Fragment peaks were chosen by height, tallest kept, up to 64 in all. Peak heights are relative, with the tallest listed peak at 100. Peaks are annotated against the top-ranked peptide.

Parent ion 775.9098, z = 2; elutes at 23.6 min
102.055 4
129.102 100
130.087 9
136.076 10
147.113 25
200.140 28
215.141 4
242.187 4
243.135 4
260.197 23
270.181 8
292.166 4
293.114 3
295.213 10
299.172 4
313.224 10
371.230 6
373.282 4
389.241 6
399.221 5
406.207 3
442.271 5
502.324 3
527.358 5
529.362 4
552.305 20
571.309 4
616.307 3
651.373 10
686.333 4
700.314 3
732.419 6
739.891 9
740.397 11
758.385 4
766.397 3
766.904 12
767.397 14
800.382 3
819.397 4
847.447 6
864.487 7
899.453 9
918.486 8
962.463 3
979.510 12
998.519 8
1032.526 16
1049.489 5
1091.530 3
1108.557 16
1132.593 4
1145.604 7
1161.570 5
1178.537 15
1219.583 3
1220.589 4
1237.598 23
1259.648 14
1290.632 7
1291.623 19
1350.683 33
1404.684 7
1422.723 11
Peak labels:
mz,ion
102.06,Imm-E
129.10,y(1)-18
130.09,y(1)-17
136.08,Imm-Y
147.11,y(1)
242.19,y(2)-18
260.20,y(2)
292.17,b(2)
299.17,int. LNA
373.28,y(3)
406.21,b(3)
502.32,y(4)
616.31,b(5)-17
732.42,y(6)
766.90,precursor-18^2
767.40,precursor-17^2
819.40,b(7)
847.45,y(7)
918.49,y(8)
1032.53,y(9)
1049.49,b(9)
1145.60,y(10)
1178.54,b(10)
1259.65,y(11)
1291.62,b(11)
1404.68,b(12)
1422.72,y(12)
Potential peptides:
1. KYNLNADTEELIK (99%)
Mods: none
Monoisotopic mass: 1549.7988 Da
Backbone bonds with an ion: 11 of 12
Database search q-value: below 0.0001
From protein: Conserved hypothetical archaeal protein (MMP0914, Q6LYS4)
Measured neutral mass: 1549.805 Da
Apparently also in the isolation window: AKLEEDNVVYELK, charge 2, m/z 775.41; its peaks: b(2) 200.14, b(3) 313.22, y(3) 389.24, y(4) 552.31, b(5) 571.31, y(5) 651.37, b(6) 686.33, b(7) 800.38, y(7) 864.49, b(8) 899.45, y(8) 979.51, b(9) 998.52, y(9) 1108.56, y(10) 1237.60, b(11) 1290.63, y(11) 1350.68

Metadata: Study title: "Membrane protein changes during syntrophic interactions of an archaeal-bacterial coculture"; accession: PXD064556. Organisms in this study: Nitratidesulfovibrio vulgaris str. Hildenborough and Methanococcus maripaludis S2. The proteins were cleaved with trypsin. Instrument: Orbitrap Exploris 480; fragmentation: HCD.